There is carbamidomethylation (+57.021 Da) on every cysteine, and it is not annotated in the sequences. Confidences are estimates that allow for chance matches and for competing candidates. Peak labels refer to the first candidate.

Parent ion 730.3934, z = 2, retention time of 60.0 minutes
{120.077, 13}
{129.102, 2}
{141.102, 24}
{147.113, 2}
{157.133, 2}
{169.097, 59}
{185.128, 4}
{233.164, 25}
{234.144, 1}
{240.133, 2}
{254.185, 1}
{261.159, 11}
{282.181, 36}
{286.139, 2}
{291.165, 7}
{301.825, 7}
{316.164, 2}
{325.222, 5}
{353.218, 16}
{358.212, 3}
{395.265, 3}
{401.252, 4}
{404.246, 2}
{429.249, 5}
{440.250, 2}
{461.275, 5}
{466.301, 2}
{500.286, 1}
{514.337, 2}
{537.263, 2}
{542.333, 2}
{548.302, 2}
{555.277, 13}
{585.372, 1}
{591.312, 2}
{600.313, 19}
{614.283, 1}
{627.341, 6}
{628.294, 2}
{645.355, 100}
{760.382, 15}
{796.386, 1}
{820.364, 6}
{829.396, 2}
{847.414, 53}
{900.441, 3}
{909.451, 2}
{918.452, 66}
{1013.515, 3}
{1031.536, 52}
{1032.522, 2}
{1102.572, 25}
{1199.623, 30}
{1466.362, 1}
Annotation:
  645.355 y7
  918.452 y10
  169.097 internal PA
  847.414 y9
  1031.536 y11
  282.181 internal PAL
  1199.623 y13
  233.164 a2
  1102.572 y12
  141.102 internal PA-CO
  600.313 y13(2+)
  353.218 internal PALA
  760.382 y8
  555.277 internal PALASD
  261.159 b2
  291.165 y3
  627.341 y7-H2O
  461.275 y5
  429.249 b4
  185.128 internal AL
  401.252 a4
  900.441 y10-H2O
  358.212 b3
  1013.515 y11-H2O
  157.133 internal AL-CO
  829.396 y9-H2O
  514.337 a5
  129.102 y1-H2O
  440.250 internal PALAS
  404.246 y4
  591.312 y13-H2O(2+)
  542.333 b5
  548.302 y6
  147.113 y1
  316.164 internal FPA
  234.144 y2
Proposed sequence: LFPALASDPSGLGSK (99%)
Mods: none
Molecular formula: C66H106N16O21
Precursor error: +0.3 ppm
Explained intensity: 92%
Bonds covered: 13 of 14
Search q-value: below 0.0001
Protein's organism: Sordaria macrospora

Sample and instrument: Sampled organism(s): Sordaria macrospora. Protease for the digest: trypsin.